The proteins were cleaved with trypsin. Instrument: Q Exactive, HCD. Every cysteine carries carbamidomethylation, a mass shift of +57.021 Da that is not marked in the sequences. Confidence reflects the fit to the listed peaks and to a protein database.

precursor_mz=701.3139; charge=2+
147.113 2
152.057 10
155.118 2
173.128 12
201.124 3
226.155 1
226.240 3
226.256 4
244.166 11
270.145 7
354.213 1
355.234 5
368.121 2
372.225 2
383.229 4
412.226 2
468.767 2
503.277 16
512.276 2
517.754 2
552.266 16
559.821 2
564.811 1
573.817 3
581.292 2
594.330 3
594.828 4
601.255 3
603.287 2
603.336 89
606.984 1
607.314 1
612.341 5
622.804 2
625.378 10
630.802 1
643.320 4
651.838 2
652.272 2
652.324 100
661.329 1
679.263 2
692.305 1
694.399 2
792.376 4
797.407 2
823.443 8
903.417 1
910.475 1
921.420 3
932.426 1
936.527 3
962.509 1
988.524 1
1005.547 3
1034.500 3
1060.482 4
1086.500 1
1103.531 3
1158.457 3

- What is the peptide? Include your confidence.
  SIS[Phospho]IES[Phospho]PRQPK
P(correct): 0.99

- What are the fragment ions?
  147.113  y1
173.128  a2
201.124  b2
226.155  y2-H2O
244.166  y2
270.145  b3-H3PO4
354.213  y3-H2O
368.121  b3
372.225  y3
383.229  b4-H3PO4
412.226  y7-H3PO4^2
468.767  y8-H3PO4^2
512.276  b5-H3PO4
517.754  y8^2
552.266  y9-H3PO4^2
601.255  y9^2
625.378  y5
652.324  precursor-H3PO4^2
679.263  b6-H3PO4
692.305  precursor-H2O^2
694.399  y6-H3PO4
792.376  y6
823.443  y7-H3PO4
903.417  y7-H2O
921.420  y7
932.426  b8-H3PO4
936.527  y8-H3PO4
1034.500  y8
1060.482  b9-H3PO4
1103.531  y9-H3PO4
1158.457  b9

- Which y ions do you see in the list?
  y1, y2, y3, y5, y6, y7, y8 and y9.